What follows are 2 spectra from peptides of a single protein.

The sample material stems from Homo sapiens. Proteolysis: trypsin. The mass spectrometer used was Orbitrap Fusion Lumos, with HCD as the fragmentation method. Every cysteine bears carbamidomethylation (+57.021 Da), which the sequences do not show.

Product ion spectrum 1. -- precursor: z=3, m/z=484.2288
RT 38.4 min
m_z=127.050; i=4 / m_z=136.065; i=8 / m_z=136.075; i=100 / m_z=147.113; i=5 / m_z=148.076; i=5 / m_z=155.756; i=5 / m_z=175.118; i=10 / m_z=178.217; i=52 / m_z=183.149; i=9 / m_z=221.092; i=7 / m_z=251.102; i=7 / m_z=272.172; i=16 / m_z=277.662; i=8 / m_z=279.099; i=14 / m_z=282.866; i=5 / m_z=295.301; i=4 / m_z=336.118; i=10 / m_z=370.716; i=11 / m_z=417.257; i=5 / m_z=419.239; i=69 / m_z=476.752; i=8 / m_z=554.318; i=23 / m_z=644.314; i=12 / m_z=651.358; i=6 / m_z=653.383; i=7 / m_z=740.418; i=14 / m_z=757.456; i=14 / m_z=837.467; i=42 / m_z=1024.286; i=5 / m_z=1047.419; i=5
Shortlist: {"YGDYDPSVHK(gg)R": "99%"}
Identified fragments: imm Y (136.075); y(1) (175.118); b(2) (221.092); int. DY-CO (251.102); y(3) 2+ (277.662); int. DY (279.099); b(3) (336.118); y(5) 2+ (370.716); y(2) (417.257); y(6) 2+ (419.239); y(7) 2+ (476.752); y(3) (554.318); y(10) 2+ (644.314); y(4) (653.383); y(5) (740.418); y(6) (837.467)

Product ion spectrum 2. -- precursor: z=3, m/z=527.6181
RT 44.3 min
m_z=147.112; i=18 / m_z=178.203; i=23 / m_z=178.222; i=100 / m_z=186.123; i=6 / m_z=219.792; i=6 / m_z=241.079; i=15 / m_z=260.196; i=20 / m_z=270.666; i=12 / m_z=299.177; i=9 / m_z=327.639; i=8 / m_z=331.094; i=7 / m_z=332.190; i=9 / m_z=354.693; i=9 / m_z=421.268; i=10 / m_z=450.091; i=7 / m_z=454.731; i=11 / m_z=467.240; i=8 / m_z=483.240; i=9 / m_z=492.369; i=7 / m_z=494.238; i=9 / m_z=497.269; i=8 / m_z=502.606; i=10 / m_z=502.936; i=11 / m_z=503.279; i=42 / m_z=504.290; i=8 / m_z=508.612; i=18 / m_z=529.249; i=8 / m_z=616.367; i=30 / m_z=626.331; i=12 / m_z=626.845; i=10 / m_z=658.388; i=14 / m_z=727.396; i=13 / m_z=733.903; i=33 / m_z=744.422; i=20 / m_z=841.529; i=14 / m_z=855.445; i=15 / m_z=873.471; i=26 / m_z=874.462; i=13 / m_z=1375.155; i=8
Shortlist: {"SK(gg)HLQEQLNELK": "99%"}
Identified fragments: y(1) (147.112); y(2) (260.196); b(5) 2+ (354.693); b(3) (467.240); b(7) 2+ (483.240); y(4) (503.279); y(5) (616.367); y(10) 2+ (626.331); y(6)-NH3 (727.396); y(6) (744.422); y(7)-H2O (855.445); y(7) (873.471)

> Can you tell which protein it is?
Merlin (NF2, P35240).

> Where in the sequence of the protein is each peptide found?
YGDYDPSVHKR (150-160), SKHLQEQLNELK (532-543).

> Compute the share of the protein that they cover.
They cover 23 of 595 residues (4%).